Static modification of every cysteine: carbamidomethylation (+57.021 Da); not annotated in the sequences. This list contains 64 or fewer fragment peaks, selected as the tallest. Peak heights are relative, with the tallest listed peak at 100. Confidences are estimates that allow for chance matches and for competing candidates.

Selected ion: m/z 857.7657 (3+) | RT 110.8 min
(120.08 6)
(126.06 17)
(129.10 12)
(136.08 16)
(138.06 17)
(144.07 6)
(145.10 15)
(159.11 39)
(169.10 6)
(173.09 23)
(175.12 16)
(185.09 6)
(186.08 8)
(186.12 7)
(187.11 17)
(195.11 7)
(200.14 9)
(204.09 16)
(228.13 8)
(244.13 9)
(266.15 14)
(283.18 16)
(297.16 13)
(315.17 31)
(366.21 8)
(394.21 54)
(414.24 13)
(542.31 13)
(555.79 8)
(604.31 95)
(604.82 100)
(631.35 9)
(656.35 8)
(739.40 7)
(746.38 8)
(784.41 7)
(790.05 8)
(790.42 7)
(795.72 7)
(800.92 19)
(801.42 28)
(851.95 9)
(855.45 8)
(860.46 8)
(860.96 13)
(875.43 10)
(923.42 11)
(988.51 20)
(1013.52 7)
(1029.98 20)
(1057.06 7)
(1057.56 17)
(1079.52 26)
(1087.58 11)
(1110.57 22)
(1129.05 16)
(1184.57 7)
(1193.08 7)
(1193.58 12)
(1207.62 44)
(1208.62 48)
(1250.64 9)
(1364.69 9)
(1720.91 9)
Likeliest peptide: SVQVVNVNDN[Deamidated]HNYVLEDNTLQR (45%); SVQVVNVN[Deamidated]DNHNYVLEDNTLQR (45%)
Species: Bombyx mori | Observed mass: 2570.275 Da
What each peak is, assuming the first:
m/z 175.12: y(1)
m/z 631.35: y(5)
m/z 746.38: y(6)
m/z 875.43: y(7)
m/z 988.51: y(8)
m/z 1087.58: y(9)
m/z 1250.64: y(10)
m/z 1364.69: y(11)
m/z 923.42: y(15)++
m/z 1029.98: y(17)++
m/z 1079.52: y(18)++
m/z 1129.05: y(19)++
m/z 1193.08: y(20)++
m/z 795.72: y(20)+++
m/z 187.11: b(2)
m/z 315.17: b(3)
m/z 414.24: b(4)
m/z 1184.57: y(20)-NH3++
m/z 169.10: b(2)-H2O
m/z 297.16: b(3)-H2O
m/z 159.11: a(2)
m/z 136.08: imm Y
m/z 1193.58: y(20)++ 13C

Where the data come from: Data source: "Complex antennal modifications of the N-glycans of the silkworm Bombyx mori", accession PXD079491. Organism of origin: Bombyx mori. The sample: extract: HILIC glycopeptide enrichment, trypsin in-solution digest. The protein sample was treated with trypsin for digestion. The peptide ions were fragmented by HCD; the mass spectrometer was Q Exactive HF.